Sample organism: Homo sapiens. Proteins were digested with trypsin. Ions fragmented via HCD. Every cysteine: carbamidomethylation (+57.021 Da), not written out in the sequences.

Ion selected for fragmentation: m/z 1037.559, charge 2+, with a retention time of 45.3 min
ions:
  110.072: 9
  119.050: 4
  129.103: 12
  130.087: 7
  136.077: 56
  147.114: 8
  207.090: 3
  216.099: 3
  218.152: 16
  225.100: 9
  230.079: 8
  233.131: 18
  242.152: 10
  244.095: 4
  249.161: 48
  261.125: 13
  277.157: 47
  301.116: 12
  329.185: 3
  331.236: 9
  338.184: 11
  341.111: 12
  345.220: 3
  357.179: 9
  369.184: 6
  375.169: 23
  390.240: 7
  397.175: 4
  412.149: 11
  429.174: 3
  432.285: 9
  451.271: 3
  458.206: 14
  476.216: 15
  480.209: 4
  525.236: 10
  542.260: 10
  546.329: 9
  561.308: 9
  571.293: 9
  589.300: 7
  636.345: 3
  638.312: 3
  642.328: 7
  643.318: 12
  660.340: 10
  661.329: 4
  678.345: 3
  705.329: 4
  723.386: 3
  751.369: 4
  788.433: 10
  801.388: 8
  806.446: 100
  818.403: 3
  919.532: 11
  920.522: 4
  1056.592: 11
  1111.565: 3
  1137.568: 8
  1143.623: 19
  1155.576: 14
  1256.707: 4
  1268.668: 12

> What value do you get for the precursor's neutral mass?
The m/z less the proton mass (1.00728), all multiplied by 2, is 2073.103 Da.

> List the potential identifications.
LYLQDNAISHIPYNTLAK [99%]

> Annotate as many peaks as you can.
y7 806.446
imm. Y 136.077
a2 249.161
b2 277.157
int PYN 375.169
y10 1143.623
int PY-CO 233.131
y2 218.152
int PYNT 476.216
b10 1155.576
int PY 261.125
y1-H2O 129.103
b11 1268.668
int DNA 301.116
y8 919.532
y9 1056.592
int ISH 338.184
y7-H2O 788.433
int LQ 242.152
int PYNTLA 660.340
int SH 225.100
y4 432.285
y3 331.236
int LQD 357.179
imm. H 110.072
y5 546.329
b7-NH3 801.388
b10-H2O 1137.568
y1 147.114
int DN 230.079
y1-NH3 130.087
int PYNTL 589.300
b3 390.240
y11 1256.707
int QD 244.095
int NT 216.099
int NTL 329.185
int ISHI 451.271
b7 818.403
int QDNA 429.174
int SH-H2O 207.090

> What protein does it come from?
Leucine-rich repeat transmembrane protein FLRT1 (FLRT1, Q9NZU1), residues 275 to 292.

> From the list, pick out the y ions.
y1, y2, y3, y4, y5, y7, y8, y9, y10 and y11.

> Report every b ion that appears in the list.
b2, b3, b7, b10 and b11.

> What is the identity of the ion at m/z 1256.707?
m/z 1256.707 = y11; the last 11 residues (ISHIPYNTLAK), charge 1+.